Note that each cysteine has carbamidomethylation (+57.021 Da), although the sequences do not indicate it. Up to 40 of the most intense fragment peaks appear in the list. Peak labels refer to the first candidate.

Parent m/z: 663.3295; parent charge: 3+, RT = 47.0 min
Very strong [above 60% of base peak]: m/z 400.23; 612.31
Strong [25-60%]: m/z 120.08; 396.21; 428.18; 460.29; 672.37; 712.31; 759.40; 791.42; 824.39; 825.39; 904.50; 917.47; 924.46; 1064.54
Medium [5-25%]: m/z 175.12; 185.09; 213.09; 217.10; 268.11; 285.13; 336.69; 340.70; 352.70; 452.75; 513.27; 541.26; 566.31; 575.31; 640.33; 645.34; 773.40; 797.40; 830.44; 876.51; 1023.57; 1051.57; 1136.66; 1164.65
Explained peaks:
175.12: y1
460.29: y4
575.31: y5
672.37: y6
336.69: y6 2+
759.40: y7
830.44: y8
917.47: y9
1064.54: y10
285.13: b2
712.31: b6
825.39: b7
924.46: b8
797.40: a7
213.09: internal PD
428.18: internal PSQD
541.26: internal PSQDL
640.33: internal PSQDLV
120.08: imm. F
Candidate peptides:
1. FHPSQDLVFSASPDATIR	90%
Chemical formula: C89H134N24O28
Mass error: -6.7 ppm
Matched intensity: 51%
Source protein: Pre-mRNA-processing factor 19 (PRPF19, Q9UMS4)
Residues: 272-289
Taxon: Homo sapiens
Neutral mass: 1986.967 Da
Order not fixed by the main ion series: F1-H2, P3-D6, A15-I17
Further peaks fit a co-eluting peptide: SPRPAGPQLFLPDPDPQR (3+), giving b2 185.09, y3 400.23, b6 566.31, y5 612.31, b8 791.42, y7 824.39, b9 904.50, b10 1051.57, b11 1164.65

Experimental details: Organism: Homo sapiens. Sample conditions: clinical group: histologically normal; time: adult; material: monocytes; extract: basic reversed-phase peptide fractionation; method: basic reversed-phase fractionation, LTQ Orbitrap Elite; fraction: 25. Spectra were acquired by HCD fragmentation.